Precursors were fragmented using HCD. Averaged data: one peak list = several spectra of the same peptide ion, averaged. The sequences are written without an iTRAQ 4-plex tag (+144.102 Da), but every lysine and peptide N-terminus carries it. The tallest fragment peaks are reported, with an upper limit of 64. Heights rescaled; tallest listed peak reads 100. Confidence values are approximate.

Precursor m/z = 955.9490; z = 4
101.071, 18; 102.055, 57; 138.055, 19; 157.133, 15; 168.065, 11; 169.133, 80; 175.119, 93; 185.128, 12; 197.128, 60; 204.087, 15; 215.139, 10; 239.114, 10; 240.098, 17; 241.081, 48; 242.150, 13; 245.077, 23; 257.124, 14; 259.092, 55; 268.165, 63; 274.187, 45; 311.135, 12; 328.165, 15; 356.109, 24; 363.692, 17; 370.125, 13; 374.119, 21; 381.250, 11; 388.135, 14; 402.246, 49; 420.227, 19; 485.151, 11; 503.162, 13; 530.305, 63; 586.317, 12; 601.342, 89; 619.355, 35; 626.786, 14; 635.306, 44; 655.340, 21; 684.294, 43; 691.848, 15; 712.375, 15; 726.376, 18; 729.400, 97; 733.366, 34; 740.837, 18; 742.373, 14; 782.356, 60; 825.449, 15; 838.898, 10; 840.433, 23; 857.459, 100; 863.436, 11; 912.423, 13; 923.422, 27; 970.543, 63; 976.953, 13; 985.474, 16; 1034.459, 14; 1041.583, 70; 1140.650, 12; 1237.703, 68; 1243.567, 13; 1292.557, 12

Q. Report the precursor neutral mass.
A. A neutral mass of 3819.767 Da follows from (m/z − 1.00728) × 4.

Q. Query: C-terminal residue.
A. Residue: arginine (R).

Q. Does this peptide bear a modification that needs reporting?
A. Yes, specifically phosphorylation on S5.

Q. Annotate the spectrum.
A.
- 175.119: y1
- 274.187: y2
- 402.246: y3
- 530.305: y4
- 601.342: y5
- 729.400: y6
- 857.459: y7
- 970.543: y8
- 1041.583: y9
- 1140.650: y10
- 1237.703: y11
- 619.355: y11++
- 586.317: b4
- 923.422: b7
- 626.786: b11++
- 684.294: b12++
- 740.837: b13++
- 912.423: b16++
- 976.953: b17++
- 1034.459: b18++
- 712.375: y6-NH3
- 840.433: y7-NH3
- 655.340: b5-H3PO4
- 726.376: b6-H3PO4
- 363.692: b6-H3PO4++
- 825.449: b7-H3PO4
- 635.306: b12-H3PO4++
- 691.848: b13-H3PO4++
- 742.373: b14-H3PO4++
- 782.356: b14-H2O++
- 838.898: b15-H2O++
- 863.436: b16-H3PO4++
- 985.474: b18-H3PO4++
- 1243.567: b22-H3PO4++
- 157.133: internal AL-CO
- 169.133: internal PV-CO
- 185.128: internal AL
- 197.128: internal PV
- 215.139: internal LT
- 241.081: internal EE-H2O
- 242.150: internal LQ
- 245.077: internal ED
- 257.124: internal QQ
- 259.092: internal EE
- 268.165: internal PVA
- 328.165: internal QQA
- 356.109: internal EED-H2O
- 370.125: internal EEE-H2O
- 374.119: internal EED
- 381.250: internal PVAL
- 388.135: internal EEE
- 503.162: internal EEDE
- 101.071: imm. Q
- 102.055: imm. E

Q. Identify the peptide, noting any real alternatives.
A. RGNNS[Phospho]AVGSNADLTIEEDEEEEPVALQQAQQVR (confidence 0.98)

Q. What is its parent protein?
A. Caveolae-associated protein 2 (Cavin2, Q63918), residues 355 to 387.

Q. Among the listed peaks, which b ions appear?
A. b4, b7, b11, b12, b13, b16, b17 and b18.

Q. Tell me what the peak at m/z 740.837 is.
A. Peak m/z 740.837 -> b13++: the first 13 residues (RGNNSAVGSNADL), charge 2+.

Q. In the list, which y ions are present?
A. y1, y2, y3, y4, y5, y6, y7, y8, y9, y10 and y11.